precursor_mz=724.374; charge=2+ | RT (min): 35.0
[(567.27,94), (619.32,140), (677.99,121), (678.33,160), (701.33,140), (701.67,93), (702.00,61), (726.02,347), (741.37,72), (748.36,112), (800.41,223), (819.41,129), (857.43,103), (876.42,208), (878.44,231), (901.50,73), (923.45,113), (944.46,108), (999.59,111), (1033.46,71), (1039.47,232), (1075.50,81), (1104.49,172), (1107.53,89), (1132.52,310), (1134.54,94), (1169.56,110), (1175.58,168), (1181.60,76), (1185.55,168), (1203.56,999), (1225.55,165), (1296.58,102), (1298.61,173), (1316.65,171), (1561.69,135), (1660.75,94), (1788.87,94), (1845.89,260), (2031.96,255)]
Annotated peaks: 800.41 [b7] | 857.43 [b8] | 944.46 [b9] | 1075.50 [b10] | 1132.52 [b11] | 1203.56 [b12] | 1316.65 [b13] | 1185.55 [b12-H2O] | 1175.58 [a12]
Candidate peptides:
* VKEQSEVGSMGALL (99%)
PTMs: none
Chemical formula: C61H106N16O22S
Monoisotopic mass: 1446.7388 Da
Explained intensity: 35%
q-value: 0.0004
Protein match: Protein transport protein Sec61 subunit alpha isoform 1 (SEC61A1, P61619)
Measured neutral mass: 1446.733 Da
Residues the ladder does not order: V1-V7

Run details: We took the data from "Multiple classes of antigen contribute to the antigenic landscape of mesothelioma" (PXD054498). Taxon: Homo sapiens. Sample details: material: pleural effusion cells; clinical group: epithelioid malignant pleural mesothelioma; extract: HLA class I peptides (W6/32 immunoprecipitation). The peptides were not produced by a protease digestion step. Instrument of acquisition: Bruker Daltonics timsTOF series.